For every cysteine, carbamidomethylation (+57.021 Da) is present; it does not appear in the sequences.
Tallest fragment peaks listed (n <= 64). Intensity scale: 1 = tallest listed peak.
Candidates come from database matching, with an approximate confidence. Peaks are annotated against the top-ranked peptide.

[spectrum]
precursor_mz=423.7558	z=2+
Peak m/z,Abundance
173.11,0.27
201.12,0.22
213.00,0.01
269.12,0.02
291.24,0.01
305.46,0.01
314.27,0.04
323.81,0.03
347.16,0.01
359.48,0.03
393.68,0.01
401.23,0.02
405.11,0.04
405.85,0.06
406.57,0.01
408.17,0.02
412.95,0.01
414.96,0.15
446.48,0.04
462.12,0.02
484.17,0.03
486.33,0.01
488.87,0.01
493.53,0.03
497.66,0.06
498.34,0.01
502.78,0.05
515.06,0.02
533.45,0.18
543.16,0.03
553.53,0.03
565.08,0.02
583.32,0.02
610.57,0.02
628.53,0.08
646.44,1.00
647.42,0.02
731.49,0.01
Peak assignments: {"359.48": "y3 +IAR", "446.48": "y4 +S", "533.45": "y5 +S", "646.44": "y6 +L", "323.81": "y6^2", "201.12": "b2 +SI", "314.27": "b3 +L", "401.23": "b4 +S", "628.53": "y6-18", "173.11": "a2", "414.96": "precursor-18^2", "647.42": "y6+i"}
Best match: SILSSIAR - 98%
Mods: none
Chemical formula: C36H67N11O12
Monoisotopic mass: 845.4971 Da
Error: -0.0 ppm
Intensity explained: 78%
Observed mass: 845.497 Da
Residues whose order the peaks leave open: S1-I2, I6-R8

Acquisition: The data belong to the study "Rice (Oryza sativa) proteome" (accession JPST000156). This sample is of Oryza sativa origin. The sample: material: undifferentiated cultured cells; extract: tryptic digest. Cleavage enzyme: trypsin. Source instrument: LTQ Orbitrap. The fragment scans are low resolution (about ±0.5 m/z).